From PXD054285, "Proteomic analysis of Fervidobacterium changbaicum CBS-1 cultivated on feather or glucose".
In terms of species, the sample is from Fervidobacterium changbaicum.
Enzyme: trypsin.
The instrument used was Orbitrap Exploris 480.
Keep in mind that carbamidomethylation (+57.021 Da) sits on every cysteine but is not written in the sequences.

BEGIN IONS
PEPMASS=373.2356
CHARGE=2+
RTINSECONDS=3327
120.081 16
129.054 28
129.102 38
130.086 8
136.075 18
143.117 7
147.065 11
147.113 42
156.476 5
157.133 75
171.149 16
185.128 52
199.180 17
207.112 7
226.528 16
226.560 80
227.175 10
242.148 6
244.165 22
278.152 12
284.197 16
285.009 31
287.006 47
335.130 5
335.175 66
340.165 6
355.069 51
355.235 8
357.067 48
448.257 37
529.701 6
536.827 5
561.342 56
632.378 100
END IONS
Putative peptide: IALIGMK
Confidence: confident
Calculated mass: 744.4568 Da
Intensity explained: 55%
Protein match: NCS2 family permease (CBS1_10130, A0ABX5QUH0)
Location: 162-168
Protein's organism: Fervidobacterium changbaicum
Neutral mass: 744.457 Da
Stretches of unproven order: none
Interpreted peaks: 129.102 y(1)-H2O, 130.086 y(1)-NH3, 147.113 y(1), 157.133 a(2), 185.128 b(2), 199.180 internal LI-CO, 227.175 internal LI, 278.152 y(2), 284.197 internal LIG, 335.175 y(3), 355.235 internal ALIG, 448.257 y(4), 561.342 y(5), 632.378 y(6)